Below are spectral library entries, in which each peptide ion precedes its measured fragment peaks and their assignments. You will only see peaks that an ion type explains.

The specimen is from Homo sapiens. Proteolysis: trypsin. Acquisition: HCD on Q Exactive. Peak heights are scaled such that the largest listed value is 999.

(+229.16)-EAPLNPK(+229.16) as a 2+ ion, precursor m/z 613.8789
141.102:13(int AP-CO) 169.097:15(int AP) 183.149:14(int PL-CO) 211.145:11(int PL) 230.170:477(intact tag) 325.187:64(int PLN) 331.217:223(a1) 359.212:574(b1)
376.275:158(y1) 402.254:183(a2) 430.250:469(b2) 473.328:999(y2) 527.301:81(b3) 570.344:25(y3-NH3) 587.371:174(y3) 604.869:21(p-H2O²⁺)
605.366:48(p-NH3²⁺) 640.385:135(b4) 700.455:48(y4) 726.433:75(a5) 736.419:13(b5-H2O) 737.399:13(b5-NH3) 754.428:370(b5) 797.508:294(y5)
868.544:126(y6)
Conf.: 99%

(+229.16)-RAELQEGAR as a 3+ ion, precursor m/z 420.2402
158.092:353(y1-NH3) 175.119:592(y1) 193.639:282(b1²⁺) 230.170:160(intact tag) 246.156:53(y2) 268.140:58(y7³⁺) 286.151:56(y3-NH3) 293.679:511(b3²⁺)
303.177:585(y3) 350.220:55(b4²⁺) 414.209:99(y4-H2O) 414.251:406(b5²⁺) 432.220:441(y4) 440.282:479(b2-NH3) 478.772:301(b6²⁺) 498.273:41(b7-H2O²⁺)
498.768:43(b7-NH3²⁺) 507.283:540(b7²⁺) 542.269:66(y5-H2O) 542.799:150(b8²⁺) 543.251:445(y5-NH3) 560.277:326(y5) 569.324:999(b3-NH3) 586.350:122(b3)
673.362:231(y6) 682.405:205(b4-NH3) 699.431:41(b4) 799.498:51(a5) 802.409:118(y7) 810.473:49(b5-NH3) 827.495:57(b5) 873.443:42(y8)
Conf.: 99%

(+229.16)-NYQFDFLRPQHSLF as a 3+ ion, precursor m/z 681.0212
120.081:609(imm(F)) 136.076:142(imm(Y)) 166.086:86(y1) 173.129:261(int SL-CO) 197.103:27(int HS-CO) 201.124:77(int SL) 207.088:40(int HS-H2O) 225.098:82(int HS)
226.119:38(int PQ) 230.170:376(intact tag) 263.102:80(int FD) 279.171:34(y2) 316.219:103(a1) 344.213:404(b1) 417.262:27(int FLR) 433.735:33(y7-H2O²⁺)
479.282:109(a2) 495.304:33(int LRPQ) 507.277:369(b2) 607.340:75(a3) 635.335:506(b3) 657.345:212(b8²⁺) 705.874:105(b9²⁺) 761.387:80(b10-NH3²⁺)
769.901:877(b10²⁺) 770.403:999(b10²⁺ M+1) 782.403:35(b4) 880.409:67(b5-NH3) 897.431:485(b5) 997.556:30(y8) 1044.500:103(b6) 1157.585:91(b7)
Conf.: 99%

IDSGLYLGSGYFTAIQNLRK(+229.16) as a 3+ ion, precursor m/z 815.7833
120.081:226(imm(F)) 136.076:770(imm(Y)) 201.124:101(a2) 229.118:164(b2) 230.170:438(intact tag) 242.077:308(int DSG-H2O) 249.160:319(int LY-CO) 258.145:311(int SGL)
260.087:327(int DSG) 277.155:181(int LY) 334.176:93(int GLY) 345.177:241(a4) 355.161:184(b4-H2O) 373.172:414(b4) 376.276:390(y1) 421.208:73(int SGLY)
536.345:75(y7²⁺) 586.868:100(y8²⁺) 660.403:216(y9²⁺) 741.935:109(y10²⁺) 742.478:91(y4-NH3) 759.504:84(y4) 770.445:270(y11²⁺) 813.960:210(y12²⁺)
833.961:107(y13-NH3²⁺) 842.472:999(y13²⁺) 870.536:189(y5-NH3) 887.562:187(y5) 899.014:396(y14²⁺) 980.545:196(y15²⁺) 983.622:85(y6-NH3) 1000.646:192(y6)
1054.655:80(y7-NH3) 1071.682:230(y7) 1155.708:84(y8-NH3) 1172.732:287(y8) 1319.800:240(y9) 1683.928:101(y13)
Conf.: 99%